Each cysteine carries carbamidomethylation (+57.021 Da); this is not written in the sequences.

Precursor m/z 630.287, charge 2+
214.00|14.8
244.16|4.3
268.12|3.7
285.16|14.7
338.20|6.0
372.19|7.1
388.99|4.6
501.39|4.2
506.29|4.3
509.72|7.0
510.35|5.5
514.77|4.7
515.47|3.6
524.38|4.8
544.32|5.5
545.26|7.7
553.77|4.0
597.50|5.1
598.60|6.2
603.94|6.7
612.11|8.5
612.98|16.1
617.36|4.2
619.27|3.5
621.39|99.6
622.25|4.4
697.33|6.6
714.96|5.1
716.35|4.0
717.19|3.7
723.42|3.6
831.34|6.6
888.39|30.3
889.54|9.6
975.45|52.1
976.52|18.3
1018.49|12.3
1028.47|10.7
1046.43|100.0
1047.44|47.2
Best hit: NVASGDYNTYR, firm, 99%
PTMs: none
Molecular formula: C53H78N16O20
Calculated mass: 1258.5578 Da
Share of listed intensity explained: 76%
Bond coverage: 6 of 10
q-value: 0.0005
Observed mass: 1258.559 Da
Order taken from the database: N1-V2, Y7-T9, Y10-R11
Assigned peaks: b2 214.00, b3-NH3 268.12, b3 285.16, y2 338.20, b4 372.19, y9-H2O++ 514.77, b6 544.32, parent-H2O++ 621.39, y5 716.35, y6 831.34, y7 888.39, y7 M+1 889.54, y8 975.45, y8 M+1 976.52, y9-H2O 1028.47, y9 1046.43, y9 M+1 1047.44

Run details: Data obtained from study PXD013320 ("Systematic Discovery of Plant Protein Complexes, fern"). The analysed material came from Ceratopteris richardii. Frozen fronds powdered, extracted in Tris/NaCl/NP40 buffer, fractionated by SEC (BioSep SEC-s4000), SP3 bead digestion with trypsin, C18 desalting, Orbitrap Fusion data-dependent CID, 75 min gradient. Sample conditions: run type: fraction series; material: frond extract; extract: native extract, size exclusion chromatography. Protease used: trypsin. The mass spectrometer used for acquisition was Orbitrap Fusion. MS2 resolution: low (0.5 m/z tolerance).